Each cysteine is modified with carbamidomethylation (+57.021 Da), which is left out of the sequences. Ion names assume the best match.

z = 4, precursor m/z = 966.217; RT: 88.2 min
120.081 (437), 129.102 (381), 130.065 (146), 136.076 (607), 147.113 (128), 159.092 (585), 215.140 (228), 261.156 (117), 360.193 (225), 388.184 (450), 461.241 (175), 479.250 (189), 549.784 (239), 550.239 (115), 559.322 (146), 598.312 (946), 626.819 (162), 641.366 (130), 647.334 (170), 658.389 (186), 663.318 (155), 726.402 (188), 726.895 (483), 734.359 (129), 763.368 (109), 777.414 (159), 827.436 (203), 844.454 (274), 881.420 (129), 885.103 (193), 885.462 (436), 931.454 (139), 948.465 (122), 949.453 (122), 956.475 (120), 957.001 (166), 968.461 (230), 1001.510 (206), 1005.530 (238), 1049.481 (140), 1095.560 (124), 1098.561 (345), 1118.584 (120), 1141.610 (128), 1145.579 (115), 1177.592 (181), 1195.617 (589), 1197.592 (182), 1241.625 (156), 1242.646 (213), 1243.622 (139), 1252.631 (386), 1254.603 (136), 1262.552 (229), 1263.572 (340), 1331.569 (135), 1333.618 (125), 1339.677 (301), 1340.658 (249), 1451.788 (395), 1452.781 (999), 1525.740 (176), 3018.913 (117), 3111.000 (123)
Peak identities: 147.11: y1+ +K | 261.16: y2+ +N | 1001.51: y8+ | 1098.56: y9+ +P | 549.78: y9++ | 1195.62: y10+ +P | 598.31: y10++ | 1252.63: y11+ +G | 626.82: y11++ | 1339.68: y12+ +S | 1525.74: y13+ +W | 763.37: y13++ | 559.32: b5+ | 658.39: b6+ +V | 844.45: b8+ +GE | 1141.61: b11+ +PSL | 129.10: y1-H2O+ | 1177.59: y10-H2O+ | 641.37: b6-NH3+ | 827.44: b8-NH3+ | 461.24: int PSLY | 120.08: imm(F) | 136.08: imm(Y) | 159.09: imm(W)
Rank 1: ALFNLVGEPSLYCTSNDGEIGVWSGPPPQCIELNK
Conf.: 90%
Modifications: only the fixed ones
Theoretical neutral mass: 3860.8390 Da
Explained intensity: 45%
Bond coverage: 12 of 34
Protein match: Complement component receptor 1-like protein (Cr1l, Q64735)
Precursor neutral mass: 3860.839 Da
Residues the ladder does not order: A1-L5, G7-E8, P9-L11, Y12-V22, P28-L33

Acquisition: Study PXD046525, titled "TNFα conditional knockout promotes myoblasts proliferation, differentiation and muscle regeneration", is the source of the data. The analysed material came from Mus musculus. Protease: trypsin. Data were collected with HCD fragmentation on Orbitrap Exploris 480.